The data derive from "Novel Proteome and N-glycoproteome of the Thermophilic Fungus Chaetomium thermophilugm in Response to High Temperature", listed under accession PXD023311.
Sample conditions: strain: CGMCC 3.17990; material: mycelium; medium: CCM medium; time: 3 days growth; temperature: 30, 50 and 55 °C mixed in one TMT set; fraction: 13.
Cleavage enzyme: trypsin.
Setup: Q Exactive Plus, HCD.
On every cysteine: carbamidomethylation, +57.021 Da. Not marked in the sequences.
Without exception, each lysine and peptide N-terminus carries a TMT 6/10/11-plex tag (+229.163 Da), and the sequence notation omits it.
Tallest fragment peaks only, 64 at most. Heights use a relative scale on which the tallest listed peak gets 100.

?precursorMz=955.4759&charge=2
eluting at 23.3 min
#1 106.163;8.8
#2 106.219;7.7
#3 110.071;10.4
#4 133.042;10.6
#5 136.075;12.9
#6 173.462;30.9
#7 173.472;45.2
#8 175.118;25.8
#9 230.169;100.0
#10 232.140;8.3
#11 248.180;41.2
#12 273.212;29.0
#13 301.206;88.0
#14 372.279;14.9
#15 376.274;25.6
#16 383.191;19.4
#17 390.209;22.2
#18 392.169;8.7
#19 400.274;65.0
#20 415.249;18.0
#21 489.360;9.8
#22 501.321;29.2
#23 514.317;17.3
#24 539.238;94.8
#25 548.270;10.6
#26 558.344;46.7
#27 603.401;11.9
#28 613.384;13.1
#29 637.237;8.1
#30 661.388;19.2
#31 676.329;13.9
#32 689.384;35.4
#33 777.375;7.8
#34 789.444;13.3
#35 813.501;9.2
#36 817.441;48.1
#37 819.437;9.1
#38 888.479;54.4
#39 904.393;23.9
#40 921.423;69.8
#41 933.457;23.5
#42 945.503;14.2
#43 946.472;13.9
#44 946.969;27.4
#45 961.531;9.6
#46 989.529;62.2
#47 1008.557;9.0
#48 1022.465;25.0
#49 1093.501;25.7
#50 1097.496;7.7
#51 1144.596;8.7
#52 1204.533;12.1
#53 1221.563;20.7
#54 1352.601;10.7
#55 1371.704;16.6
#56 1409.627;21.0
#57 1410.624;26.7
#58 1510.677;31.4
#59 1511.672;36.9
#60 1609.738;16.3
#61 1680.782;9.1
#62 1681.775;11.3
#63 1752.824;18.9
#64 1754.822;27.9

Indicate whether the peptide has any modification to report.
None.

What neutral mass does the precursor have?
It is 1908.937 Da, since (m/z − 1.00728) × 2 gives that value.

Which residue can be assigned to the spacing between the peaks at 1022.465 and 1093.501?
The two peaks differ by 71.036; this matches alanine (A), residue mass 71.037.

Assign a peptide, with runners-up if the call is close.
1) AVTGMQATPGLDFCGR - almost certain, 99%

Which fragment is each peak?
133.042 → imm. C(cam)
175.118 → y(1)
230.169 → cleaved tag
232.140 → y(2)
273.212 → a(1)
301.206 → b(1)
372.279 → a(2)
383.191 → PGLD internal
392.169 → y(3)
400.274 → b(2)
501.321 → b(3)
539.238 → y(4)
558.344 → b(4)
637.237 → y(5)-NH3
661.388 → a(5)
689.384 → b(5)
789.444 → a(6)
817.441 → b(6)
888.479 → b(7)
904.393 → y(8)-NH3
921.423 → y(8)
946.472 → p-H2O²⁺
946.969 → p-NH3²⁺
961.531 → a(8)
989.529 → b(8)
1022.465 → y(9)
1093.501 → y(10)
1204.533 → y(11)-NH3
1221.563 → y(11)
1352.601 → y(12)
1371.704 → b(12)
1409.627 → y(13)
1410.624 → y(13) iso1
1510.677 → y(14)
1511.672 → y(14) iso1
1609.738 → y(15)

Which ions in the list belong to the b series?
b1, b2, b3, b4, b5, b6, b7, b8 and b12.

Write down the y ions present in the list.
y1, y2, y3, y4, y8, y9, y10, y11, y12, y13, y14 and y15.

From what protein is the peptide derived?
Enoyl reductase (ER) domain-containing protein (CTHT_0031730, G0S4U7, Chaetomium thermophilum), residues 64 to 79.